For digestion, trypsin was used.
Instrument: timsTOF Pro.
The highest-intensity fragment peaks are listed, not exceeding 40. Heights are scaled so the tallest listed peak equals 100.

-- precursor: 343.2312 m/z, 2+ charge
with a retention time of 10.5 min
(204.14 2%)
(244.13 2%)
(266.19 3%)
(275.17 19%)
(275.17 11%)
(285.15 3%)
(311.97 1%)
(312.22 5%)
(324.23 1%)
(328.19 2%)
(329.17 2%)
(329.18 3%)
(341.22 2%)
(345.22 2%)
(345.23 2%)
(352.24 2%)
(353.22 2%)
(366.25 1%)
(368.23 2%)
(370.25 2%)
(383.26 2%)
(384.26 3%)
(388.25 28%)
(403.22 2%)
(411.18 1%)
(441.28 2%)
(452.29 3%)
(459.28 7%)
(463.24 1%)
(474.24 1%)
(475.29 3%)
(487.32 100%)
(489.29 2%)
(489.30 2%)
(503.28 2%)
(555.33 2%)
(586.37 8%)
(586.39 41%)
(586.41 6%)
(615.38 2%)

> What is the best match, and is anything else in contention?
{"VVVLAGK": "98%"}

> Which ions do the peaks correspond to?
204.14: y2 | 275.17: y3 | 388.25: y4 | 487.32: y5 | 586.39: y6 | 370.25: y4-H2O | 312.22: int(VVL) | 341.22: int(VLAG) | 383.26: int(VVLA)

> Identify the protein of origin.
Large ribosomal subunit protein uL24 (rplX, Q9A8U2), residues 11 to 17.